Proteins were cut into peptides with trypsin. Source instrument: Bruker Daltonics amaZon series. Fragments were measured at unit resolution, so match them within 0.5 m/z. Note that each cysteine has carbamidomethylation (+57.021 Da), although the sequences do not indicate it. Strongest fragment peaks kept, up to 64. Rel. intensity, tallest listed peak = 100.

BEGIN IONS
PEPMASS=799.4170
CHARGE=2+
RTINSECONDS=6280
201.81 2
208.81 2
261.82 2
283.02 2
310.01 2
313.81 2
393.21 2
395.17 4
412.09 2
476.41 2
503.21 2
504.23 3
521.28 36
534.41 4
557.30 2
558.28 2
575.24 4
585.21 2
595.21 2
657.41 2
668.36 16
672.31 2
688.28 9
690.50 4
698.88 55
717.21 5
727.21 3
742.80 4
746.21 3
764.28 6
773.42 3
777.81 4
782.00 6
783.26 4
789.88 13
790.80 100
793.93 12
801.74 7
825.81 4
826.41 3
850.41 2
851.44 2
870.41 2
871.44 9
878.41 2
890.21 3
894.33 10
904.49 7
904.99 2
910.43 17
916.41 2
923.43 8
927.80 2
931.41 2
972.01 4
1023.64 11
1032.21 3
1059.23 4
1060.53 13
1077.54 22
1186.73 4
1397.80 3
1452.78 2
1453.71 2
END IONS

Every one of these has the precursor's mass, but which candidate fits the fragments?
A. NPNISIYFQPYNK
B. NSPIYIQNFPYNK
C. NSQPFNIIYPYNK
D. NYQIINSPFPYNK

(B)

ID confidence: 99%
Fragment assignments: y4 at 521.28, y5 at 668.36, y7 at 910.43, y8 at 1023.64, y9 at 1186.73, y11 2+ at 698.88, b5 at 575.24, b6 at 688.28, b9 at 1077.54, y4-NH3 at 504.23, b4-NH3 at 395.17, b5-H2O at 557.30, b9-NH3 at 1060.53, precursor-H2O 2+ at 790.80